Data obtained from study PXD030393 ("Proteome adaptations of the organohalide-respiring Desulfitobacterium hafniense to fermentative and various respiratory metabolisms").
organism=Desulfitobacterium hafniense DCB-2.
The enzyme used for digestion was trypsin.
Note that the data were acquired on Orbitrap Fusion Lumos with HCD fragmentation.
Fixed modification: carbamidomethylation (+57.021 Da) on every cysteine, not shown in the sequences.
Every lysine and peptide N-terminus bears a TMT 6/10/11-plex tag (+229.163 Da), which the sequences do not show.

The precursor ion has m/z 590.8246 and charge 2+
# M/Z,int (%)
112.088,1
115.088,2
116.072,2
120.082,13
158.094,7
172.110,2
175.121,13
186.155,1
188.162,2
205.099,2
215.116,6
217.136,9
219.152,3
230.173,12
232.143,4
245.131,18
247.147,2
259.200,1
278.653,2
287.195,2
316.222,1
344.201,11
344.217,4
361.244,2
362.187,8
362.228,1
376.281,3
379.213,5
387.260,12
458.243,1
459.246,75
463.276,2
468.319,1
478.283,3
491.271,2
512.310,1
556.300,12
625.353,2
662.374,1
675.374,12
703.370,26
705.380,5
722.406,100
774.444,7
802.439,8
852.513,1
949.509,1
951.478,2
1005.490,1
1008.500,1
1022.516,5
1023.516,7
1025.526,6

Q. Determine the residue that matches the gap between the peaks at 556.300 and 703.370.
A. Observed 147.070, residue mass 147.068, matched to phenylalanine (F).

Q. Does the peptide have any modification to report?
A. No reportable modification.

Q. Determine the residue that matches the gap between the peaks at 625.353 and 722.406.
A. Peak-to-peak difference 97.053; matches proline (P), residue mass 97.053.

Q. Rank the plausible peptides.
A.
  GGDPFVFGR 99%

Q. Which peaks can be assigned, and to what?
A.
112.088  Imm-R-NH3
120.082  Imm-F
158.094  y1-NH3
175.121  y1
205.099  int(FG)
215.116  y2-NH3
217.136  int(PF-CO)
219.152  int(FV-CO)
230.173  tag ion
232.143  y2
245.131  int(PF)
247.147  int(FV)
259.200  a1
287.195  b1
316.222  a2
344.201  int(PFV)
344.217  b2
362.187  y3-NH3
379.213  y3
459.246  b3
478.283  y4
491.271  int(PFVF)
556.300  b4
625.353  y5
675.374  a5
703.370  b5
705.380  y6-NH3
722.406  y6
774.444  a6
802.439  b6
949.509  b7

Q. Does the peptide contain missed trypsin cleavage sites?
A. There are none.

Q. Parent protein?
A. uroporphyrinogen-III C-methyltransferase (Dhaf_0701, B8FVX9), residues 89 to 97; number of other genes with the same peptide: 1.